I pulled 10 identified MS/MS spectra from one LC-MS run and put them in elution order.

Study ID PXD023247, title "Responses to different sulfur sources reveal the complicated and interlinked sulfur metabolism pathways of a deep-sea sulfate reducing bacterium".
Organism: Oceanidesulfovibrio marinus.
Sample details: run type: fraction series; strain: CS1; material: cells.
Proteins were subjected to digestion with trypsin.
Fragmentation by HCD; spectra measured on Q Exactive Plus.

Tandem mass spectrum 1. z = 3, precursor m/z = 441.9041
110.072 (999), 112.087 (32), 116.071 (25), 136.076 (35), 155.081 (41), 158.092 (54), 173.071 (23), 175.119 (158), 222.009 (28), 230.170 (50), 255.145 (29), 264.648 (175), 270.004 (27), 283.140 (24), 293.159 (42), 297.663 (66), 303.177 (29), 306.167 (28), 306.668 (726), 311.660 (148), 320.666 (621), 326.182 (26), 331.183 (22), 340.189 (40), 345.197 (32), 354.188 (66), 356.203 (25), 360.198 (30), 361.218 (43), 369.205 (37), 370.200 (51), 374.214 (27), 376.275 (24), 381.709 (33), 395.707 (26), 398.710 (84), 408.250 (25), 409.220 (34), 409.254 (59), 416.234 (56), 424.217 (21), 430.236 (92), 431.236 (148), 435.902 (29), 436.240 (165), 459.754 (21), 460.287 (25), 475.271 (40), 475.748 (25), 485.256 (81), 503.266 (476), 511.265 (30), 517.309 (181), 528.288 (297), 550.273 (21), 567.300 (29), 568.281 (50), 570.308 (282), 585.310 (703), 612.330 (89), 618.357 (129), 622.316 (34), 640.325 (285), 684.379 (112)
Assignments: 175.119 -> y1 +R, 303.177 -> y3 +AG, 374.214 -> y4 +A, 431.236 -> y5 +G, 528.288 -> y6 +P, 264.648 -> y6^2, 585.310 -> y7 +G, 293.159 -> y7^2, 684.379 -> y8 +V, 345.197 -> b1 +[TMT6plex]-D, 416.234 -> b2 +A, 503.266 -> b3 +S, 640.325 -> b4 +H, 320.666 -> b4^2, 370.200 -> b5^2 +V, 398.710 -> b6^2 +G, 475.748 -> b8^2 +PG, 511.265 -> b9^2 +A, 158.092 -> y1-NH3, 356.203 -> y4-H2O, 568.281 -> y7-NH3, 485.256 -> b3-H2O, 622.316 -> b4-H2O, 311.660 -> b4-H2O^2, 475.271 -> a3, 612.330 -> a4, 435.902 -> prec-H2O^3, 155.081 -> int GP, 283.140 -> int GPGA, 110.072 -> immonium H, 112.087 -> immonium R-NH3, 230.170 -> intact tag
Putative peptide: [TMT6plex]-DASHVGPGAAGR, 99%

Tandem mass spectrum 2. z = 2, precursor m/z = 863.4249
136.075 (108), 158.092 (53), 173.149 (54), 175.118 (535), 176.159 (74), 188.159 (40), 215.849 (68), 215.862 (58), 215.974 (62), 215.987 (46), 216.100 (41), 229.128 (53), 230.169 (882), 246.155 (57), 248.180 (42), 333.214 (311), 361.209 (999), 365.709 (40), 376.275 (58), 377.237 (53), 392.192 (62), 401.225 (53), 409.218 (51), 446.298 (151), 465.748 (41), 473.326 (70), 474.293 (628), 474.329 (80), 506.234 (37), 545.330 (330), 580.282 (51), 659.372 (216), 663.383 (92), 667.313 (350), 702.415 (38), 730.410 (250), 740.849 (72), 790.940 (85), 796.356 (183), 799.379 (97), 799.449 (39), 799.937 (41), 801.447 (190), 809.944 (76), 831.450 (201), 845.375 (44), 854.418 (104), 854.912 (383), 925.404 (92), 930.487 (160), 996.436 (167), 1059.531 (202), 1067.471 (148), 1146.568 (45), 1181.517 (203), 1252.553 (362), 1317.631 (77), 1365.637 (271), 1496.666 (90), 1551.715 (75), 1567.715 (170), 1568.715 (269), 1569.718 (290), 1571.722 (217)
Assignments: 175.118 -> y1 +R, 246.155 -> y2 +A, 409.218 -> y3 +Y, 580.282 -> y5 +GN, 667.313 -> y6 +S, 796.356 -> y7 +E, 925.404 -> y8 +E, 996.436 -> y9 +A, 1067.471 -> y10 +A, 1181.517 -> y11 +N, 1252.553 -> y12 +A, 1365.637 -> y13 +I, 361.209 -> b1 +[TMT6plex]-M, 474.293 -> b2 +I, 545.330 -> b3 +A, 659.372 -> b4 +N, 730.410 -> b5 +A, 801.447 -> b6 +A, 930.487 -> b7 +E, 1059.531 -> b8 +E, 1146.568 -> b9 +S, 1317.631 -> b11 +GN, 1551.715 -> b13 +YA, 158.092 -> y1-NH3, 229.128 -> y2-NH3, 392.192 -> y3-NH3, 506.234 -> y4-NH3, 333.214 -> a1, 446.298 -> a2, 702.415 -> a5, 854.418 -> prec-H2O^2, 854.912 -> prec-NH3^2, 136.075 -> immonium Y, 230.169 -> intact tag
Putative peptide: [TMT6plex]-MIANAAEESGNYAR, 99%

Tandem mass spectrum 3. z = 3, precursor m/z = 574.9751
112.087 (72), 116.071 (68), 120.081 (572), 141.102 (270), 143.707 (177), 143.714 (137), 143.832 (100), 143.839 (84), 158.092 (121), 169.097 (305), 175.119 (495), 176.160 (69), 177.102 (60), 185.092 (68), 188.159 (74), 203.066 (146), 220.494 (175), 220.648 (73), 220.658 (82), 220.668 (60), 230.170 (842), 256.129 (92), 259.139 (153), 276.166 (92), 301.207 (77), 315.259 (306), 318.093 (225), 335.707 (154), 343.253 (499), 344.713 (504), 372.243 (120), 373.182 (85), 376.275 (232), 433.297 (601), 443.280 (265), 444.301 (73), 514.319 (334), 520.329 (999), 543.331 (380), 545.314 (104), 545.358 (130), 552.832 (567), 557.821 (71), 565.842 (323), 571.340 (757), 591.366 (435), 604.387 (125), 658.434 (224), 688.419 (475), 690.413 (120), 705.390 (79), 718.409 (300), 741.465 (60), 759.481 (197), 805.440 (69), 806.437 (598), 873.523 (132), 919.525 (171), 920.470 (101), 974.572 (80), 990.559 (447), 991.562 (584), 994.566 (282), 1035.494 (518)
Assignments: 376.275 -> y1 +K[TMT6plex], 433.297 -> y2 +G, 520.329 -> y3 +S, 591.366 -> y4 +A, 688.419 -> y5 +P, 344.713 -> y5^2, 301.207 -> b1 +[TMT6plex]-A, 372.243 -> b2 +A, 443.280 -> b3 +A, 514.319 -> b4 +A, 571.340 -> b5 +G, 718.409 -> b6 +F, 805.440 -> b7 +S, 920.470 -> b8 +D, 1035.494 -> b9 +D, 335.707 -> y5-H2O^2, 690.413 -> a6, 141.102 -> int PA-CO, 169.097 -> int PA, 203.066 -> int SD, 256.129 -> int PAS, 318.093 -> int SDD, 120.081 -> immonium F, 230.170 -> intact tag
Putative peptide: [TMT6plex]-AAAAGFSDDPASGK[TMT6plex], 99%
Another precursor seems to contribute: [TMT6plex]-ITTLTNTR (2+, m/z 574.85): 175.119 -> y1, 276.166 -> y2, 444.301 -> b2, 658.434 -> b4, 705.390 -> y6, 759.481 -> b5, 806.437 -> y7, 873.523 -> b6, 974.572 -> b7

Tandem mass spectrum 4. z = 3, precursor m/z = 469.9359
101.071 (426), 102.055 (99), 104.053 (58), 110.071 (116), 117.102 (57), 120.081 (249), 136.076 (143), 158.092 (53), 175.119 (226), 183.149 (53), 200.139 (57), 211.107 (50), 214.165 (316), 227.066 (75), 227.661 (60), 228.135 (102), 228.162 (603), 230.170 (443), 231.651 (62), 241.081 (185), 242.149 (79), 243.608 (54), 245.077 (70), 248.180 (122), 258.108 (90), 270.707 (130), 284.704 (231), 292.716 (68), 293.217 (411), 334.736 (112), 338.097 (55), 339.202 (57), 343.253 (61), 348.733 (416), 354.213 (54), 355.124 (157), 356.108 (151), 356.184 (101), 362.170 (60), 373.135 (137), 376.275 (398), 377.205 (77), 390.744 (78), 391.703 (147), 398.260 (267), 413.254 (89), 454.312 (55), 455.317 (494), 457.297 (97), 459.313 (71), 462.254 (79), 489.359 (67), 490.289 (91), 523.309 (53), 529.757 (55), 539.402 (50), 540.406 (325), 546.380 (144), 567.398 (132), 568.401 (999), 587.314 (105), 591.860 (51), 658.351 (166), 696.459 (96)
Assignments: 376.275 -> y1 +K[TMT6plex], 489.359 -> y2 +L, 546.380 -> y3 +G, 377.205 -> b1 +[TMT6plex]-M[Oxidation], 490.289 -> b2 +I, 101.071 -> immonium Q, 102.055 -> immonium E, 104.053 -> immonium M, 230.170 -> intact tag
Putative peptide: [TMT6plex]-M[Oxidation]IQDEGLK[TMT6plex], 90%

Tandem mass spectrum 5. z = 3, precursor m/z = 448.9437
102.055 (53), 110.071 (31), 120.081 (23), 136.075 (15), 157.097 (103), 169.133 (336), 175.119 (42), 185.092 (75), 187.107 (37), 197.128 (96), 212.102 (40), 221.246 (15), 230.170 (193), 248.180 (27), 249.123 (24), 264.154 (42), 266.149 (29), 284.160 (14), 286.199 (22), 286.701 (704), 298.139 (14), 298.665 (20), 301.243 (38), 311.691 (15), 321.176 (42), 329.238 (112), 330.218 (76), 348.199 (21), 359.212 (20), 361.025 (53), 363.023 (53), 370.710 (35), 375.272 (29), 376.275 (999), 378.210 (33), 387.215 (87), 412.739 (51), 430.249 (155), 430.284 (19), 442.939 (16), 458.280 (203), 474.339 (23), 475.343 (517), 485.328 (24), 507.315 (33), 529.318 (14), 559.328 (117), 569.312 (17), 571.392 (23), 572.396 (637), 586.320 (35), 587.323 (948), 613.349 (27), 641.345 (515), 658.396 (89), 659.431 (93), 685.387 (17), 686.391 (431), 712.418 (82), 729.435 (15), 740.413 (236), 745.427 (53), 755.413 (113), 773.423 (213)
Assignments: 376.275 -> y1 +K[TMT6plex], 475.343 -> y2 +V, 572.396 -> y3 +P, 286.701 -> y3^2, 659.431 -> y4 +S, 330.218 -> y4^2, 329.238 -> b1 +[TMT6plex]-V, 458.280 -> b2 +E, 587.323 -> b3 +E, 686.391 -> b4 +V, 773.423 -> b5 +S, 569.312 -> b3-H2O, 755.413 -> b5-H2O, 301.243 -> a1, 430.284 -> a2, 559.328 -> a3, 658.396 -> a4, 745.427 -> a5, 442.939 -> prec-H2O^3, 157.097 -> int SP-CO, 169.133 -> int PV-CO, 185.092 -> int SP, 187.107 -> int VS, 197.128 -> int PV, 266.149 -> int VSP-H2O, 284.160 -> int VSP, 102.055 -> immonium E, 230.170 -> intact tag
Putative peptide: [TMT6plex]-VEEVSPVK[TMT6plex], 99%

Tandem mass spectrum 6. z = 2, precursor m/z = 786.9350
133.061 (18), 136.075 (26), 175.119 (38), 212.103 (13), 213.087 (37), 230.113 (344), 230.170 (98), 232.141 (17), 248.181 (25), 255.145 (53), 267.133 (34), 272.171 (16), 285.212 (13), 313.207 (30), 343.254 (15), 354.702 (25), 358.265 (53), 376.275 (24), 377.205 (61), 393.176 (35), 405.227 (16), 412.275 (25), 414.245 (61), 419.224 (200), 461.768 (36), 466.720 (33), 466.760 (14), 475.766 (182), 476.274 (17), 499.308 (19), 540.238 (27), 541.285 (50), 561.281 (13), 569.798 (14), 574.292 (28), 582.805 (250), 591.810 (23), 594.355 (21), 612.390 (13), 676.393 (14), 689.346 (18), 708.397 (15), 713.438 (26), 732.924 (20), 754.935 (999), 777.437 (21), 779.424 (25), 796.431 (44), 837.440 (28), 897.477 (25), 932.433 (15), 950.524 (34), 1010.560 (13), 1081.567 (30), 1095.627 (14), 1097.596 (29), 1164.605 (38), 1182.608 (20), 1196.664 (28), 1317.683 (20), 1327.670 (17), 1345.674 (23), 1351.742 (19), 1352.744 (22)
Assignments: 175.119 -> y1 +R, 272.171 -> y2 +P, 414.245 -> y4 +AA, 796.431 -> y8, 897.477 -> y9 +T, 1010.560 -> y10 +I, 1097.596 -> y11 +S, 1196.664 -> y12 +V, 377.205 -> b1 +[TMT6plex]-M[Oxidation], 476.274 -> b2 +V, 676.393 -> b4 +SI, 777.437 -> b5 +T, 255.145 -> y2-NH3, 412.275 -> b2-CH4SO, 499.308 -> b3-CH4SO, 612.390 -> b4-CH4SO, 713.438 -> b5-CH4SO, 1095.627 -> b9-CH4SO, 754.935 -> prec-CH4SO^2, 230.170 -> intact tag
Putative peptide: [TMT6plex]-M[Oxidation]VSITPVGEAAPR, 90%

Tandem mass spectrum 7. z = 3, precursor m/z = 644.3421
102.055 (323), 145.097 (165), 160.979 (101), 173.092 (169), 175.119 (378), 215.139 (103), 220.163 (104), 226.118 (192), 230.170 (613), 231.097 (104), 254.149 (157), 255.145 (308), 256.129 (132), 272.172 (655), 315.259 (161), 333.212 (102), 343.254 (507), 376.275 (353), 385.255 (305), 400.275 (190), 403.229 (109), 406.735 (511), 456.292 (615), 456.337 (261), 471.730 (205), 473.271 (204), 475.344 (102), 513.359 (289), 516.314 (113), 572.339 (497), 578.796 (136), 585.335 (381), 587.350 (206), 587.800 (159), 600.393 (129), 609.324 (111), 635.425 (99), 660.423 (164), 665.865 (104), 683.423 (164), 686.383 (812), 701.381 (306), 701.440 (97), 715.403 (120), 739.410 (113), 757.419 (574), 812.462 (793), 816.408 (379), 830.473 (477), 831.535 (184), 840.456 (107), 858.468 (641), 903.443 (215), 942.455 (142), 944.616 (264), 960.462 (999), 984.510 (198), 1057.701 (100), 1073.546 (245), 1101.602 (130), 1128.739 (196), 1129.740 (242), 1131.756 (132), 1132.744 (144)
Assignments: 175.119 -> y1 +R, 272.172 -> y2 +P, 385.255 -> y3 +L, 456.292 -> y4 +A, 585.335 -> y5 +E, 686.383 -> y6 +T, 757.419 -> y7 +A, 858.468 -> y8 +T, 473.271 -> b2 +[TMT6plex]-GW, 572.339 -> b3 +V, 701.381 -> b4 +E, 816.408 -> b5 +D, 903.443 -> b6 +S, 960.462 -> b7 +G, 1073.546 -> b8 +L, 255.145 -> y2-NH3, 739.410 -> y7-H2O, 840.456 -> y8-H2O, 942.455 -> b7-H2O, 145.097 -> int TA-CO, 173.092 -> int TA, 215.139 -> int LT, 231.097 -> int TE, 102.055 -> immonium E, 230.170 -> intact tag
Putative peptide: [TMT6plex]-GWVEDSGLTATEALPR, 99%

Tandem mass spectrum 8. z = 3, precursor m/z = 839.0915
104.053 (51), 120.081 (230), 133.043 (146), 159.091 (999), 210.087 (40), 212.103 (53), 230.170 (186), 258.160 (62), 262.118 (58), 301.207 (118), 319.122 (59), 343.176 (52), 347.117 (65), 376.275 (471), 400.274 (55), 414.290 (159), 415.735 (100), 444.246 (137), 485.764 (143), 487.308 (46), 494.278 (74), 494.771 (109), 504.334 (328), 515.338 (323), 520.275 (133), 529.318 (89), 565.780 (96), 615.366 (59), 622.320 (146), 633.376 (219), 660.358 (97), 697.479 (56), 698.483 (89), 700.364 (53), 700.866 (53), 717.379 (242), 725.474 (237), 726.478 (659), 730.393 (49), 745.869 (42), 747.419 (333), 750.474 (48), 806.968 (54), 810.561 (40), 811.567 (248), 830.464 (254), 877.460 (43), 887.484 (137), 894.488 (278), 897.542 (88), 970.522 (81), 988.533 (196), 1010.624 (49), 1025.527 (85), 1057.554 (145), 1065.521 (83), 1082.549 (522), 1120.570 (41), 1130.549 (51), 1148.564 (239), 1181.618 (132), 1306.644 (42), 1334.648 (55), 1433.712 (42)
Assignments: 376.275 -> y1 +K[TMT6plex], 504.334 -> y2 +Q, 633.376 -> y3 +E, 747.419 -> y4 +N, 894.488 -> y5 +F, 1025.527 -> y6 +M, 1082.549 -> y7 +G, 1181.618 -> y8 +V, 301.207 -> b1 +[TMT6plex]-A, 400.274 -> b2 +V, 529.318 -> b3 +E, 660.358 -> b4 +M, 717.379 -> b5 +G, 830.464 -> b6 +L, 887.484 -> b7 +G, 988.533 -> b8 +T, 1148.564 -> b9 +C[Carbamidomethyl], 1334.648 -> b10 +W, 1433.712 -> b11 +V, 487.308 -> y2-NH3, 615.366 -> y3-H2O, 730.393 -> y4-NH3, 877.460 -> y5-NH3, 1065.521 -> y7-NH3, 970.522 -> b8-H2O, 1130.549 -> b9-H2O, 1120.570 -> a9, 1306.644 -> a10, 262.118 -> int FN, 319.122 -> int C[Carbamidomethyl]W-CO, 343.176 -> int WVG, 347.117 -> int C[Carbamidomethyl]W, 104.053 -> immonium M, 120.081 -> immonium F, 133.043 -> immonium C(cam), 159.091 -> immonium W, 230.170 -> intact tag
Putative peptide: [TMT6plex]-AVEMGLGTC[Carbamidomethyl]WVGMFNEQK[TMT6plex], 99%

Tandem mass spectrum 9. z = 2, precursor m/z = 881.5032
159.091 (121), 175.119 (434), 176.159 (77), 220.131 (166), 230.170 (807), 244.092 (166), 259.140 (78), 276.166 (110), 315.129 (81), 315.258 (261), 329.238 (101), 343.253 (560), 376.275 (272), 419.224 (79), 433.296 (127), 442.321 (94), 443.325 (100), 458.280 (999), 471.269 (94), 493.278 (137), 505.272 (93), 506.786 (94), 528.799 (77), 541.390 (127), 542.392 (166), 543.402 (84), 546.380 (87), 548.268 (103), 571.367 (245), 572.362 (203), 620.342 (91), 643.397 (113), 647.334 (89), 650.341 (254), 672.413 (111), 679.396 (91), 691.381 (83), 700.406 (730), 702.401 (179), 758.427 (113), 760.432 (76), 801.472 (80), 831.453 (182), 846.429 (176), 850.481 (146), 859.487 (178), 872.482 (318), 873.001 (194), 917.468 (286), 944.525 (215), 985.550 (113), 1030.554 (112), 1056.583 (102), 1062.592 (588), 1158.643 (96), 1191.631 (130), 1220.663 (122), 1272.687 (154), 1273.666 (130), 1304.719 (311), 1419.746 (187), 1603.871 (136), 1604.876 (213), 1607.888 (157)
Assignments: 175.119 -> y1 +R, 276.166 -> y2 +T, 505.272 -> y5 +GAT, 1062.592 -> y10, 1191.631 -> y11 +E, 1304.719 -> y12 +L, 1419.746 -> y13 +D, 343.253 -> b1 +[TMT6plex]-I, 458.280 -> b2 +D, 571.367 -> b3 +L, 700.406 -> b4 +E, 944.525 -> b6 +PF, 259.140 -> y2-NH3, 315.258 -> a1, 672.413 -> a4, 230.170 -> intact tag
Putative peptide: [TMT6plex]-IDLEPFTLVGATTR, 99%

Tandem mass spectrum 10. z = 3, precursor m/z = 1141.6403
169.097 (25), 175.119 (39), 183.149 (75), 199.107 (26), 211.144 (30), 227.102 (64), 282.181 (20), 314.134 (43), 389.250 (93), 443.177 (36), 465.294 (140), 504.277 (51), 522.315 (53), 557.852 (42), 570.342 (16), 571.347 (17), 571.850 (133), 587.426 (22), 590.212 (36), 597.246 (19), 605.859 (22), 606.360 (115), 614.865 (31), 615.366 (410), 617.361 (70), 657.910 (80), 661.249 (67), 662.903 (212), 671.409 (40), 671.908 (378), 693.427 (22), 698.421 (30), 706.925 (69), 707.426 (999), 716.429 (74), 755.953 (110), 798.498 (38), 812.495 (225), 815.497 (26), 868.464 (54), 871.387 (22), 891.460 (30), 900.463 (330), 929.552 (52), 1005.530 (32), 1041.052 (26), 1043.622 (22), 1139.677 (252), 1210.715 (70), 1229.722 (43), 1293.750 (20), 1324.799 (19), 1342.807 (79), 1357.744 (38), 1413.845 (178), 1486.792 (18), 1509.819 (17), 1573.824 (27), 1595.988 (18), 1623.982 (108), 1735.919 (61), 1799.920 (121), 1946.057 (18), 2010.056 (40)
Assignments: 175.119 -> y1 +R, 389.250 -> y3 +TL, 504.277 -> y4 +D, 617.361 -> y5 +L, 716.429 -> y6 +V, 815.497 -> y7 +V, 1139.677 -> y10 +PIN, 570.342 -> y10^2, 1210.715 -> y11 +A, 605.859 -> y11^2, 1357.744 -> y12 +M[Oxidation], 1486.792 -> y13 +E, 1573.824 -> y14 +S, 1799.920 -> y16 +PE, 900.463 -> y16^2, 2010.056 -> y18 +PI, 1005.530 -> y18^2, 1041.052 -> y19^2 +A, 587.426 -> b1 +[TMT6plex]-K[TMT6plex], 465.294 -> b5^2, 1043.622 -> b6 +N, 522.315 -> b6^2, 571.850 -> b7^2 +V, 1229.722 -> b8 +S, 615.366 -> b8^2, 1342.807 -> b9 +I, 671.908 -> b9^2, 1413.845 -> b10 +A, 707.426 -> b10^2, 755.953 -> b11^2 +P, 1623.982 -> b12 +I, 812.495 -> b12^2, 698.421 -> y6-H2O, 1293.750 -> y12-CH4SO, 1509.819 -> y14-CH4SO, 1735.919 -> y16-CH4SO, 868.464 -> y16-CH4SO^2, 891.460 -> y16-H2O^2, 1946.057 -> y18-CH4SO, 606.360 -> b8-H2O^2, 1324.799 -> b9-H2O, 662.903 -> b9-H2O^2, 1595.988 -> a12, 169.097 -> int AP, 183.149 -> int PI-CO, 199.107 -> int PE-CO, 211.144 -> int PI, 227.102 -> int PE, 282.181 -> int IAP, 314.134 -> int PES, 443.177 -> int PESE, 590.212 -> int PESEM[Oxidation], 661.249 -> int PESEM[Oxidation]A
Putative peptide: [TMT6plex]-K[TMT6plex]LGGDNVSIAPIPESEM[Oxidation]APINVVLDTLR, 99%